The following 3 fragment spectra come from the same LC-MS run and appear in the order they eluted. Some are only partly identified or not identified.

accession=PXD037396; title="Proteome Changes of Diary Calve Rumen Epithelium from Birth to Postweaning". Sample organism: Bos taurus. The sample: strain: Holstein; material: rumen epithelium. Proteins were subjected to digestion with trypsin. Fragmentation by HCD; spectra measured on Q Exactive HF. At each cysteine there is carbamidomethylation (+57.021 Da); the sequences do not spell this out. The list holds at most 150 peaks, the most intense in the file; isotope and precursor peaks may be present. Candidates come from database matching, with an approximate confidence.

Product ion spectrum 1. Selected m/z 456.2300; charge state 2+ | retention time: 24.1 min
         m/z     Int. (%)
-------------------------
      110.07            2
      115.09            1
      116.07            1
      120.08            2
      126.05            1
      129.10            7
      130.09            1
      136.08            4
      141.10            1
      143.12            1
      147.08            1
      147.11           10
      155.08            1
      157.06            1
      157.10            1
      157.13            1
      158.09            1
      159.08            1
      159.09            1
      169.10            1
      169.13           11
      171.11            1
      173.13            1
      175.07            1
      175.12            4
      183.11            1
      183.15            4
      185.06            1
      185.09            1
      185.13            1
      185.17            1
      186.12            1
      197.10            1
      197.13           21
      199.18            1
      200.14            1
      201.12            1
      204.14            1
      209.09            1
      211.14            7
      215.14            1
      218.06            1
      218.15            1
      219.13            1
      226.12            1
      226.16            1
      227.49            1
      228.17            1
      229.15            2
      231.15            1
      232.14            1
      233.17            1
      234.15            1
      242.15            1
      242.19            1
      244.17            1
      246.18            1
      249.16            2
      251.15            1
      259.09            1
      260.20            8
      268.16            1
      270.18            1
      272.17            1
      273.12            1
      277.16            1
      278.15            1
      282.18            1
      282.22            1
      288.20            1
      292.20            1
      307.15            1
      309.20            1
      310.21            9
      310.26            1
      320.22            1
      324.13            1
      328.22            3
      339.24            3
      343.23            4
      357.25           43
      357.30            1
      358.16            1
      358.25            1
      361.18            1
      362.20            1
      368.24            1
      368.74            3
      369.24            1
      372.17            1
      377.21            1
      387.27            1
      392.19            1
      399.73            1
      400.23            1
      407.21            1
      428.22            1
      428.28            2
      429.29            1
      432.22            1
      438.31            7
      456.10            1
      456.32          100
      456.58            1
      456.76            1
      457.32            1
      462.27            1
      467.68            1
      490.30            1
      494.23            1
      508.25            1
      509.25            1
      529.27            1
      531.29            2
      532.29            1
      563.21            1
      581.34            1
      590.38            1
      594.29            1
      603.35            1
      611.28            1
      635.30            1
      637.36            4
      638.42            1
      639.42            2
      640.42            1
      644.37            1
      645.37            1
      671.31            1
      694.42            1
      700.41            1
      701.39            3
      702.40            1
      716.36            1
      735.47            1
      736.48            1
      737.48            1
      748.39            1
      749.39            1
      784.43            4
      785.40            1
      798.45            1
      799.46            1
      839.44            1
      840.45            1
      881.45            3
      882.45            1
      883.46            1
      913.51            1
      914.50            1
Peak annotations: y1 147.11, y2 278.15, y5 635.30, y6 748.39, b2 277.16, y1-H2O 129.10, y1-NH3 130.09, a2 249.16, imm. Y 136.08, y6 iso1 749.39
Shortlist:
- YLDELMK, probability 0.25
- YLEEVMK, probability 0.25
Looks chimeric with: LPGIVAEGR (2+, m/z 456.27): y1 175.12, b2 211.14, b3 268.16, y3 361.18, y4 432.22, y5 531.29, y6 644.37, y7 701.39, y8 798.45

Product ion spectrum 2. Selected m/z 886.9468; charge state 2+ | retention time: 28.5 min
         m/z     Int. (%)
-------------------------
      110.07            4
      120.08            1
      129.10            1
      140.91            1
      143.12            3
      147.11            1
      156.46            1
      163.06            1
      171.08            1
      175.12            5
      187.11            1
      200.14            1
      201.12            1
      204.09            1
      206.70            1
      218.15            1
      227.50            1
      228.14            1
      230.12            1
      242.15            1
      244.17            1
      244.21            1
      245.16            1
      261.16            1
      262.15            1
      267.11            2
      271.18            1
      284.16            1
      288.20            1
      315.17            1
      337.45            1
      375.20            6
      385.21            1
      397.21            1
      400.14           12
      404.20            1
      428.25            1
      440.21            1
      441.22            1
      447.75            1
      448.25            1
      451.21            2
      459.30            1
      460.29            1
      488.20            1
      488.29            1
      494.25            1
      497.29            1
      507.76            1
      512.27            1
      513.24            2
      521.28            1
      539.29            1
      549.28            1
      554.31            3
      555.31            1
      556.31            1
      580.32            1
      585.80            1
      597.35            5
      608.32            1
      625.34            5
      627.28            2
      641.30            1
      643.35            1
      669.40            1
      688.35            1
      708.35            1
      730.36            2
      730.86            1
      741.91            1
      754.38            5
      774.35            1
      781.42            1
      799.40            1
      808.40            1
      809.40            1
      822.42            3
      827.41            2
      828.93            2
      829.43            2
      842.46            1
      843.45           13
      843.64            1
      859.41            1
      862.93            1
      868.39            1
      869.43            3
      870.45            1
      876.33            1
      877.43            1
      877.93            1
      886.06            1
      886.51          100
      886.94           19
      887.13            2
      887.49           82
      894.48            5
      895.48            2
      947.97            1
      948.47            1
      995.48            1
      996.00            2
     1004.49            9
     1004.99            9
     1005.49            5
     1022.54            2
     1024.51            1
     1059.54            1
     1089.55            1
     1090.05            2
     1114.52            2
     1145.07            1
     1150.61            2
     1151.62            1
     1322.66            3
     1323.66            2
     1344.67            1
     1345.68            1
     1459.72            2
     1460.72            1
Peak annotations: nothing assigned
Shortlist: no peptide assigned

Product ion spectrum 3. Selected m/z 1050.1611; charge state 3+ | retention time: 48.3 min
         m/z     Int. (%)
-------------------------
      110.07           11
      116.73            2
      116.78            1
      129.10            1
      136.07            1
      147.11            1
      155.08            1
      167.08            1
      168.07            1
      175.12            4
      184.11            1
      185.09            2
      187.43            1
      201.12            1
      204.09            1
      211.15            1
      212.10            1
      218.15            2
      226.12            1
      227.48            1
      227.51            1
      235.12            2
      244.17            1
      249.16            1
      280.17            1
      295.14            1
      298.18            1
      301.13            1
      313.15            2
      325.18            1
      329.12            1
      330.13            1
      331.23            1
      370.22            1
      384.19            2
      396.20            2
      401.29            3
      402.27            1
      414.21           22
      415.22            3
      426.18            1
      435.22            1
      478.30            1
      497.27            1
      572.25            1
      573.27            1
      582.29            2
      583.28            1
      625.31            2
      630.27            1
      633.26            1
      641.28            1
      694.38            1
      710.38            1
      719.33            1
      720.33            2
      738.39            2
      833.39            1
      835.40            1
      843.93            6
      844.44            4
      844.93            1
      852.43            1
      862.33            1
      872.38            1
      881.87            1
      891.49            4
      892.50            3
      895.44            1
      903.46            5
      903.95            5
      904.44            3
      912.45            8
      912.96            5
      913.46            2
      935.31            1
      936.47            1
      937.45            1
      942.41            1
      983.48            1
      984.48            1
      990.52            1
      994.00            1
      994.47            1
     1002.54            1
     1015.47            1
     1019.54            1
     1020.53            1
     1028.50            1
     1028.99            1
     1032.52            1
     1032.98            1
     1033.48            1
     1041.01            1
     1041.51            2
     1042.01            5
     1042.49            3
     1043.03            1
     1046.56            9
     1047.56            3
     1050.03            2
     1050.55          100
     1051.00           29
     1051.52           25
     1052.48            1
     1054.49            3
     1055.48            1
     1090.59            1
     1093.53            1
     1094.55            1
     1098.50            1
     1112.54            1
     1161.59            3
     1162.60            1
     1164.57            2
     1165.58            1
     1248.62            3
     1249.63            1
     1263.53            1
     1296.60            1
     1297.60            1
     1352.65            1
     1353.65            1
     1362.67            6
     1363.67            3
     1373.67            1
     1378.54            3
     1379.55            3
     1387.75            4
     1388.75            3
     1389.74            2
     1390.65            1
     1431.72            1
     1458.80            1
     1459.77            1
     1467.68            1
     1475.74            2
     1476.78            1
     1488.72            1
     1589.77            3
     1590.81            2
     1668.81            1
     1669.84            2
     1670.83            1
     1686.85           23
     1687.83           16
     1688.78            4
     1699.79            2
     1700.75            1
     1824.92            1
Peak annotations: y1 147.11, y4 435.22, y5 582.29, y8 891.49, y10 1090.59, y13 1387.75, y13(2+) 694.38, y14 1458.80, b6 633.26, b8 862.33, b12 1263.53, b13 1378.54, y1-H2O 129.10, y9-NH3 1002.54, y8 iso1 892.50, b13 iso1 1379.55, y13 iso1 1388.75
Shortlist:
- TPSSMENDSSNLDPSQAPSLAQPLVFSNSK, probability 0.90
PTMs: none | Precursor error: -1.6 ppm | Species: Bos taurus | Stretches of unproven order: T1-E6, N7-D8, S9-L12, P14-Q16, P18-L20, A21-Q22, P23-V25, S27-S29